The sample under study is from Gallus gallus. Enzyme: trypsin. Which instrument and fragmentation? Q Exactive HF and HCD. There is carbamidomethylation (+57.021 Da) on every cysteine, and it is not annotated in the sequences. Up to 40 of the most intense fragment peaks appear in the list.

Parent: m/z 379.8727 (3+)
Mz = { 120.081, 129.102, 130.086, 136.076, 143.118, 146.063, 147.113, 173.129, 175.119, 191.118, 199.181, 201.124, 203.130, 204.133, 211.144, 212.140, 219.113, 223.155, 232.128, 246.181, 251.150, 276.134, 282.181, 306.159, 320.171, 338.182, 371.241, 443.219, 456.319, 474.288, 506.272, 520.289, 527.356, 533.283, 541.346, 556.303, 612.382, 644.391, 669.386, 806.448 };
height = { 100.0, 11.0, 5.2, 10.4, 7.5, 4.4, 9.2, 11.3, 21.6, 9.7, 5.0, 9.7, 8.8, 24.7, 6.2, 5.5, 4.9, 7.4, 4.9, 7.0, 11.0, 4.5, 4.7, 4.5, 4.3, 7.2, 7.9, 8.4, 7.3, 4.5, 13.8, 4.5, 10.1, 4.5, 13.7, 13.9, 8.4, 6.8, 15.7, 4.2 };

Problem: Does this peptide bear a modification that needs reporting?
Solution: No modifications to list.

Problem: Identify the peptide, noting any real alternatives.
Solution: MSLHLIHMR [99%]

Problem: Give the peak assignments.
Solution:
| m/z | ion |
|---|---|
| 175.119 | y1 |
| 306.159 | y2 |
| 443.219 | y3 |
| 556.303 | y4 |
| 669.386 | y5 |
| 806.448 | y6 |

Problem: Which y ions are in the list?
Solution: y1, y2, y3, y4, y5 and y6.

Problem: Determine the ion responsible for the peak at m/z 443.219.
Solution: The ion at m/z 443.219 is y3, corresponding to the last 3 residues (HMR), charge 1+.

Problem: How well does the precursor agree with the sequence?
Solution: Using the theoretical m/z of 379.8722, one obtains an error of +1.4 ppm.